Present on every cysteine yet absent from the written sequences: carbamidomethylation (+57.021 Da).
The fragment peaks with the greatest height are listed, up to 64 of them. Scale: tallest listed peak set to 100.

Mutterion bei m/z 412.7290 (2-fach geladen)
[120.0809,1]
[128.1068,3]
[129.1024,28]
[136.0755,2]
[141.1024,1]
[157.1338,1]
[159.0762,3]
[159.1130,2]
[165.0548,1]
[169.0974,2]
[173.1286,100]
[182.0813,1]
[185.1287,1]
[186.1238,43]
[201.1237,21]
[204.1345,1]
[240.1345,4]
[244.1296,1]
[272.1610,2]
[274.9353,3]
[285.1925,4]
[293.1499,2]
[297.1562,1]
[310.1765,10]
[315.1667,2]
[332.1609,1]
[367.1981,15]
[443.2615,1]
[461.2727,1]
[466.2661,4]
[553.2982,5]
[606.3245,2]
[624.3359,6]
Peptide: SLASVGKY [high]
PTMs: none; Chemical formula: C37H61N9O12; Calculated mass: 823.4440 Da; Precursor error: -0.6 ppm; Explained intensity: 82%; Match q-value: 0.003; Measured neutral mass: 823.443 Da
Assigned peaks: 136.0755: imm. Y; 157.1338: internal LA-28; 159.0762: internal AS; 173.1286: a(2); 182.0813: y(1); 185.1287: internal LA; 186.1238: internal GK; 201.1237: b(2); 244.1296: internal SVG; 272.1610: b(3); 285.1925: internal VGK; 293.1499: y(2)-17; 310.1765: y(2); 315.1667: internal ASVG; 367.1981: y(3); 466.2661: y(4); 553.2982: y(5); 606.3245: y(6)-18; 624.3359: y(6)

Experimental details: Sample origin: Caenorhabditis elegans. Sample conditions: strain: syp-4::ha(ie29); gfp::cosa-1(meIs8); genotype: HA-tagged SYP-4, GFP-tagged COSA-1; material: meiotic nuclei from germline; time: young adult (48 hours after L1); medium: peptone-enriched nematode growth medium with E. coli OP50; treatment: bait: anti-HA antibody (SYP-4::HA); extract: anti-HA immunoprecipitation, in-gel digestion. The protease used was chymotrypsin.